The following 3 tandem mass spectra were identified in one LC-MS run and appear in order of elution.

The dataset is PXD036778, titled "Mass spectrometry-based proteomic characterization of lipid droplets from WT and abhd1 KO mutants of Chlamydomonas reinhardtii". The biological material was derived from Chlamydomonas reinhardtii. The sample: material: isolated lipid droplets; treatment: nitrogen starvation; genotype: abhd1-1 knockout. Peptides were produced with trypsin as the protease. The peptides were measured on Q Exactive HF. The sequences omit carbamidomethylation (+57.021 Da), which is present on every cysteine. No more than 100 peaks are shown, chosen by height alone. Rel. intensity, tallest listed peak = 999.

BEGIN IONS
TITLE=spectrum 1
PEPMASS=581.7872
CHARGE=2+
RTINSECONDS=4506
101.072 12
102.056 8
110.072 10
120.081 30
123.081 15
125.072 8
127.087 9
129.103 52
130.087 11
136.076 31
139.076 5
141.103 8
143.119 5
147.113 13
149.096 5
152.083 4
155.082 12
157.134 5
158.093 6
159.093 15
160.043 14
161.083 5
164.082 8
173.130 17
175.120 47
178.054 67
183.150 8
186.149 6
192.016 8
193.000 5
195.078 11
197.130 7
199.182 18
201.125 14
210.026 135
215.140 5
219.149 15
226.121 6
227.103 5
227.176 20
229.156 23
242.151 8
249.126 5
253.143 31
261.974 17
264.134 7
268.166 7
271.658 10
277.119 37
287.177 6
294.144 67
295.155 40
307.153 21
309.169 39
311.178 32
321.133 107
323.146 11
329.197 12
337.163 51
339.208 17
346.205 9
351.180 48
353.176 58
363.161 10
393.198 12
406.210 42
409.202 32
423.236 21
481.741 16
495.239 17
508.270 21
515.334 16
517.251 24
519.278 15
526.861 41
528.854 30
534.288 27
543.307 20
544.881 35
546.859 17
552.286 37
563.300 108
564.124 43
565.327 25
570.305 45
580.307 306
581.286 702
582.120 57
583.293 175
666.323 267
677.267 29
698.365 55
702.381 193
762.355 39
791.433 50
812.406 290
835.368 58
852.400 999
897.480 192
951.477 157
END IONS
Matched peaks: imm(E) = 102.056, imm(F) = 120.081, y1-NH3 = 158.093, imm(W) = 159.093, y1 = 175.120, b2-NH3 = 195.078, internal PV = 197.130, internal TF = 249.126, b3-NH3 = 294.144, b3 = 311.178, y3-NH3 = 406.210, y3 = 423.236, y4 = 552.286, y5 = 666.323, y6-NH3 = 835.368, y6 = 852.400, y7 = 951.477
Likeliest peptide: NPVWNETFR 99%
Mods: none
Formula: C53H75N15O15
Calculated mass: 1161.5567 Da
Measured neutral mass: 1161.560 Da

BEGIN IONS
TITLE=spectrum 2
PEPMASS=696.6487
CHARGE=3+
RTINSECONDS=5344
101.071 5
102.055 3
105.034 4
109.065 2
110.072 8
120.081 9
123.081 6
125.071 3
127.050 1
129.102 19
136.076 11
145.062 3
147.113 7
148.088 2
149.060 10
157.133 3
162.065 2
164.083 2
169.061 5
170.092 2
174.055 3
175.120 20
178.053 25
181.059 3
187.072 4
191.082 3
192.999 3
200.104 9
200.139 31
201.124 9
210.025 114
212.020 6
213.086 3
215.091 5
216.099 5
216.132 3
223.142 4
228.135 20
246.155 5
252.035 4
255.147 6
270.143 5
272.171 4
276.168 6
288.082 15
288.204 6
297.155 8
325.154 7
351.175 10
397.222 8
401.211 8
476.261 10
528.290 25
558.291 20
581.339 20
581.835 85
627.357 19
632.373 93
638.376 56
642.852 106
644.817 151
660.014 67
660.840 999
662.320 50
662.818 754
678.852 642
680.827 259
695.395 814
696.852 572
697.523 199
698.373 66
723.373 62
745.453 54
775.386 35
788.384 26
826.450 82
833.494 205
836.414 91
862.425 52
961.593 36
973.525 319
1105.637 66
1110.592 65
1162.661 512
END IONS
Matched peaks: imm(Q) = 101.071, a1 = 102.055, imm(H) = 110.072, imm(F) = 120.081, b2-H2O = 169.061, y1 = 175.120, b2 = 187.072, y2-NH3 = 255.147, y2 = 272.171, y4 = 528.290, y5 = 627.357, y12++ = 723.373, y7 = 826.450, y14++ = 836.414, y8 = 973.525, y9 = 1110.592
Likeliest peptide: [Acetyl]-SGDDPETSFHFQAVQQPR 90%
Mods: acetylation on the N-terminus
Formula: C90H130N26O32
Calculated mass: 2086.9344 Da
Protein: Protein ENHANCED DISEASE RESISTANCE 2 C-terminal domain-containing protein (CHLRE_17g745697v5, A0A2K3CS36)
Measured neutral mass: 2086.924 Da

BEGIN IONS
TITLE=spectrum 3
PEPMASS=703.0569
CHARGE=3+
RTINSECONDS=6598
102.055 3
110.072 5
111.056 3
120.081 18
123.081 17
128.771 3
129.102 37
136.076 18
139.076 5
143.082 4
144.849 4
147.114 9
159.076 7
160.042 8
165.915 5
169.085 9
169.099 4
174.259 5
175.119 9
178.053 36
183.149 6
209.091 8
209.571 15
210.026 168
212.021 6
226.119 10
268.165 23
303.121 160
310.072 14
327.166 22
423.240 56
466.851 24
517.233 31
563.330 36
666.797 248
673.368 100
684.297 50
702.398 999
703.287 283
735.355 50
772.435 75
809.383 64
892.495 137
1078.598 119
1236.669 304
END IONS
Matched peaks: imm(E) = 102.055, imm(Y) = 136.076, internal TG = 159.076, y1 = 175.119, b2-NH3 = 226.119, internal PVA = 268.165, y4 = 563.330, b6 = 673.368, b7 = 772.435, y7 = 892.495, y9 = 1078.598, y11 = 1236.669
Likeliest peptide: KNPVAYVVTGSVTEVLM[Oxidation]KR 90%
Mods: oxidation on M17
Formula: C93H159N25O28S
Calculated mass: 2106.1507 Da
Protein: Phospholipid/glycerol acyltransferase domain-containing protein (CHLRE_05g248150v5, A0A2K3DS05)
Measured neutral mass: 2106.149 Da